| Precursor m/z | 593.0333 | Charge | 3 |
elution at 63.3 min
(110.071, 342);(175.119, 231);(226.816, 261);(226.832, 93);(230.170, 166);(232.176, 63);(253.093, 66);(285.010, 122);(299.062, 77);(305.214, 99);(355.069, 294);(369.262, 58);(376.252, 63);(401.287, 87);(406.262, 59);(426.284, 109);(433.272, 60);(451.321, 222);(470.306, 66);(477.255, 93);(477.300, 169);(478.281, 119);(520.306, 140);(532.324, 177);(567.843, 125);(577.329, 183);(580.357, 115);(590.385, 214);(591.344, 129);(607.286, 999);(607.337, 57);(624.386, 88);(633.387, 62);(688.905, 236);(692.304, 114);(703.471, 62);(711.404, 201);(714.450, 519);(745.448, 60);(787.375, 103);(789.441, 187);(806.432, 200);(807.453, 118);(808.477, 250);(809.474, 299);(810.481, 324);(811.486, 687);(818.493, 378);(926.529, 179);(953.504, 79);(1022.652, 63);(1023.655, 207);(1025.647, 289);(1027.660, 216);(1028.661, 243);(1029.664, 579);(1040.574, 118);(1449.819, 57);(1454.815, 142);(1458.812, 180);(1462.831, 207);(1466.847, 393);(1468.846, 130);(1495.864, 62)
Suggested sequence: [+304.2071]-K[+304.2071]NPDALELIR
Confidence: 0.99
Mods: a TMTpro tag on the N-terminus and a TMTpro tag on K1
Precursor error: +1.5 ppm
Share of listed intensity explained: 17%
Precursor neutral mass: 1776.078 Da
Order taken from the database: P3-D4
Interpreted peaks: 175.12 y1 +R | 401.29 y3 +LI | 714.45 y6 +ALE | 926.53 y8 +PD | 1040.57 y9 +N | 369.26 b1++ +[+304.2071]-K[+304.2071] | 426.28 b2++ +N | 532.32 b4++ +PD | 567.84 b5++ +A | 624.39 b6++ +L | 688.91 b7++ +E | 745.45 b8++ +L | 305.21 tag ion

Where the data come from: Proteins were proteolysed with trypsin. The spectra were recorded on Orbitrap Fusion Lumos.